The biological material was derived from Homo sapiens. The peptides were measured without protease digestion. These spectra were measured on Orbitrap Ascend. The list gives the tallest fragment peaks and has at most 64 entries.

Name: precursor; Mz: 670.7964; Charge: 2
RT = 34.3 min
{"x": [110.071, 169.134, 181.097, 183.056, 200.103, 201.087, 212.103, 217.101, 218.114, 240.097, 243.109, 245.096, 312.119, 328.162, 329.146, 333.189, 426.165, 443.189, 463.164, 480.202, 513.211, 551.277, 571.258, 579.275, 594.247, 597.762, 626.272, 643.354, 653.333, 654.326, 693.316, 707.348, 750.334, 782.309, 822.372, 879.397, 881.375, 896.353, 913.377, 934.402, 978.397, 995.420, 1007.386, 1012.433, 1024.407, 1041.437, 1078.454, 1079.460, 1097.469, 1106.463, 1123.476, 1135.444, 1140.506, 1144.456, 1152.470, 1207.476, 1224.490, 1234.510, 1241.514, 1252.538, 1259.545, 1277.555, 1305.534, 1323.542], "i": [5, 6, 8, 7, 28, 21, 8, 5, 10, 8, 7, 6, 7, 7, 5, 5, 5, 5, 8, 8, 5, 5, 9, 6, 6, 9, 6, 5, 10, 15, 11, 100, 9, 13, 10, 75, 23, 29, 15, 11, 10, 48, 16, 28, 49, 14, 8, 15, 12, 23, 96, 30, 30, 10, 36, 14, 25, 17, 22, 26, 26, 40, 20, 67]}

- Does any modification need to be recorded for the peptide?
  No, there is none to report.

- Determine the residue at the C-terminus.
  Alanine (A).

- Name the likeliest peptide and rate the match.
  1. VPNMHNGMNQQA	secure, 99%

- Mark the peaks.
  y2 = 218.114 | y10 = 1144.456 | y11 = 1241.514 | b5 = 579.275 | b6 = 693.316 | b7 = 750.334 | b8 = 881.375 | b9 = 995.420 | b10 = 1123.476 | b11 2+ = 626.272 | y2-H2O = 200.103 | y2-NH3 = 201.087 | y3-H2O = 328.162 | y3-NH3 = 329.146 | y4-NH3 = 443.189 | y11-NH3 = 1224.490 | b9-NH3 = 978.397 | b11-NH3 = 1234.510 | a2 = 169.134 | a5 = 551.277 | int(PNMH) = 480.202 | int(PNMHN) = 594.247 | Imm-H = 110.071

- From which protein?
  Probable ATP-dependent RNA helicase DDX5 (DDX5, P17844), residues 581 to 592.

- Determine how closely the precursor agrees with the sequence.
  Theoretical m/z = 670.7953, thus error = +1.6 ppm.